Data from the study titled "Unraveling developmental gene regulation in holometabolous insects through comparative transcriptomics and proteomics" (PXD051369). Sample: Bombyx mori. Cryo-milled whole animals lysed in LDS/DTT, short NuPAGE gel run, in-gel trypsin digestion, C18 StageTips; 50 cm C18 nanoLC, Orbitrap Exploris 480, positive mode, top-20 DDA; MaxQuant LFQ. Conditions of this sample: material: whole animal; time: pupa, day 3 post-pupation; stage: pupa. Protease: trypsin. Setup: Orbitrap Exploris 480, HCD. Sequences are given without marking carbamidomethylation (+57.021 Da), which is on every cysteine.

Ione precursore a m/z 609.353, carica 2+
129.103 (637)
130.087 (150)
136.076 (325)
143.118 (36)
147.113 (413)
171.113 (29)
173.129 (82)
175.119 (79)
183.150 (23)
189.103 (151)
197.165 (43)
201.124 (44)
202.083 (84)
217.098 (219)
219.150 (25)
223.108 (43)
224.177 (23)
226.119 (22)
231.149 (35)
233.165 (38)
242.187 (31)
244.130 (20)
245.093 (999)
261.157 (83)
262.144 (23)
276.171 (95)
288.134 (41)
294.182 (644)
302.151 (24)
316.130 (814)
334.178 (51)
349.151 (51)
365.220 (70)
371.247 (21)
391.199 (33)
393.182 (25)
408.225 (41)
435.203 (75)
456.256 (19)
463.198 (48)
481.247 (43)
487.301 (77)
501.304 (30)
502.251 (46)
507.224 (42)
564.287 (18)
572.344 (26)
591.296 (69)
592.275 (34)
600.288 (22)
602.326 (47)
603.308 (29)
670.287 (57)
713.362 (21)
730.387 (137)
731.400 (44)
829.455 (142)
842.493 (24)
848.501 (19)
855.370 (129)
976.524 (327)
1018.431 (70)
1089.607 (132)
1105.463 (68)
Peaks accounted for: {"175.119": "y1", "224.177": "b2-H2O", "242.187": "b2", "371.247": "b3-H2O", "487.301": "y4", "602.326": "y5", "713.362": "y6-NH3", "730.387": "y6", "829.455": "y7", "976.524": "y8", "1089.607": "y9"}
What it could be: {"KLFVQDLQAR": 0.90}
Modifications: none
Molecular formula: C55H92N16O15
Monoisotopic mass: 1216.6928 Da
Explained intensity: 14%
Backbone bonds with an ion: 7 of 9
Protein match: Kinesin-like protein (100144600, A1E129)
Protein's organism: Bombyx mori
Measured neutral mass: 1216.691 Da
Residues the ladder does not order: L7-A9